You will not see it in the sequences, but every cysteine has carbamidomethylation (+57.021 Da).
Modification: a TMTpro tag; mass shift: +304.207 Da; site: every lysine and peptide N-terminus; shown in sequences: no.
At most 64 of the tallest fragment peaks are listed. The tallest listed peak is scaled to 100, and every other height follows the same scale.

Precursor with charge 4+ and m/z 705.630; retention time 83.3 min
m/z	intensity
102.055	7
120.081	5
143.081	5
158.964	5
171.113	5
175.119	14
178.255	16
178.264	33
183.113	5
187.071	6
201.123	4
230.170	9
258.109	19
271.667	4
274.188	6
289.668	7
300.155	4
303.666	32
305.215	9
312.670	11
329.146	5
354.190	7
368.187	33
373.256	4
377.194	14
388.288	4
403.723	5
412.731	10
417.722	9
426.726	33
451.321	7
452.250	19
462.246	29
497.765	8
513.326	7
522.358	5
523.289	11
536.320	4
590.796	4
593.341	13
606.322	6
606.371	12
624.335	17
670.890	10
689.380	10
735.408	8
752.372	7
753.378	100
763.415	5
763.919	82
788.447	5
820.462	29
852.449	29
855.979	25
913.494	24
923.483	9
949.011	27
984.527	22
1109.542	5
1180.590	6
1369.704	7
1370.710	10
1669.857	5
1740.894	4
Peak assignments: 102.055 = imm E | 143.081 = internal AA | 171.113 = internal VA | 175.119 = y1+ | 187.071 = internal AD | 258.109 = internal AAD | 274.188 = y2+ | 300.155 = internal EVA | 305.215 = whole tag | 329.146 = internal AADA | 373.256 = y3+ | 452.250 = b1+ | 513.326 = y6++ | 523.289 = b2+ | 536.320 = y4+ | 593.341 = y5+ | 606.322 = b3-H2O+ | 606.371 = y7++ | 624.335 = b3+ | 670.890 = y8++ | 689.380 = b4-CH4SO+ | 735.408 = y9++ | 753.378 = b4+ | 763.919 = y10++ | 788.447 = b5-CH4SO+ | 820.462 = y11++ | 852.449 = b5+ | 855.979 = y12++ | 913.494 = y13++ | 923.483 = b6+ | 949.011 = y14++ | 984.527 = y15++ | 1109.542 = b8+ | 1180.590 = b9+
Proposed peptide: M[Oxidation]ATEVAADALGEEWKGYVVR [0.99]
Elemental formula: C113[13C]14H201N27[15N]4O38S
Share of listed intensity explained: 63%
Bonds covered: 19 of 19
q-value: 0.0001
Species: Mus musculus

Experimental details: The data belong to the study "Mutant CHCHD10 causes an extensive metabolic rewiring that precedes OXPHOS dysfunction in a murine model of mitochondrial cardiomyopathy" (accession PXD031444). Sampled organism(s): Mus musculus. Sample details: material: heart. Protease for the digest: trypsin. Fragmentation by HCD; spectra measured on Orbitrap Fusion Lumos.